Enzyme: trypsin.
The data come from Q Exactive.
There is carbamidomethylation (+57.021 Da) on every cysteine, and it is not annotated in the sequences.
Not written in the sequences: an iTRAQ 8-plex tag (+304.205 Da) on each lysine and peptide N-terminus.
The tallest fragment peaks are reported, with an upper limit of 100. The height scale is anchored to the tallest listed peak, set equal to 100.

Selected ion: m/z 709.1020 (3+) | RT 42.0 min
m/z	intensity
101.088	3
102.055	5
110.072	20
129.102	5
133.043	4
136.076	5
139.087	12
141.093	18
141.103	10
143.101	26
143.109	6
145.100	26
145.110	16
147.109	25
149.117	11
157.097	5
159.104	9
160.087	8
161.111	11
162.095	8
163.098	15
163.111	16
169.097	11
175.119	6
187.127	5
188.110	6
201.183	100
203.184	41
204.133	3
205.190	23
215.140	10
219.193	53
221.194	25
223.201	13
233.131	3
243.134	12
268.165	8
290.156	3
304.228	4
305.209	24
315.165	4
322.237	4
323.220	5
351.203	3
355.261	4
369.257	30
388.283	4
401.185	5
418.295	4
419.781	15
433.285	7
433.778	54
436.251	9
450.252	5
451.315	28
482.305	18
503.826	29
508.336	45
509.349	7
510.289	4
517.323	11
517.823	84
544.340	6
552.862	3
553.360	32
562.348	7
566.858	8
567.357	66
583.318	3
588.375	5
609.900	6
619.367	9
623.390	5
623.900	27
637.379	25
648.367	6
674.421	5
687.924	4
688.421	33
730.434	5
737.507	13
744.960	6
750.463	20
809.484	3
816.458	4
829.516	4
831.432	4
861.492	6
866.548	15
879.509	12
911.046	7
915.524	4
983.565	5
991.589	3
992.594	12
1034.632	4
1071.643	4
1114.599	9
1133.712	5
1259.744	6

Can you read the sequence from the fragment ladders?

The precursor m/z of 709.1020 at charge 3+ translates to a neutral mass of 2124.284 Da.

The y-ion series, read from the C-terminus, with a start of 19.018 (water plus a proton):
y1 451.315: +432.297 = K(+304.21)
y2 508.336: +57.021 = G
y3 637.379: +129.043 = E
y4 750.463: +113.084 = L/I
y5 879.509: +129.046 = E
y6 992.594: +113.085 = L/I
y ion 1259.744: +267.150 = a stretch that the mass alone does not identify
Taking the last y ion from MH+ leaves 865.55 = perhaps E + K(+304.21), after taking off the terminal +304.21 (order unknown)

b ladder as read from the N-terminus, with a proton (1.007) as the base:
b1 737.507: +736.500 = K(+304.21) with the terminal +304.21
b2 866.548: +129.041 = E
b4 1034.632: +168.084 = perhaps A + P (order unknown)
b5 1133.712: +99.080 = V

These singly charged ions give only part of the sequence: KE(168.084 Da)VLELEGK. Leu and Ile weigh the same, so both are written L.

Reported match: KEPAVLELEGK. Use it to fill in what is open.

Gap 168.084 -> PA (168.090)
Its calculated mass is 2124.292 Da, and the precursor gives 2124.284.

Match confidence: near certain, 99%
Interpreted peaks:
ion	m/z
y1	451.315
y2	508.336
y3	637.379
y4	750.463
y5	879.509
y6	992.594
y9	1259.744
b1	737.507
b1^2+	369.257
b2	866.548
b2^2+	433.778
b3^2+	482.305
b4	1034.632
b4^2+	517.823
b5	1133.712
b5^2+	567.357
b6^2+	623.900
b7^2+	688.421
b8^2+	744.960
b9^2+	809.484
y3-18	619.367
y5-18	861.492
internal PAV	268.165
internal PAVLE	510.289
imm(E)	102.055
whole tag	305.209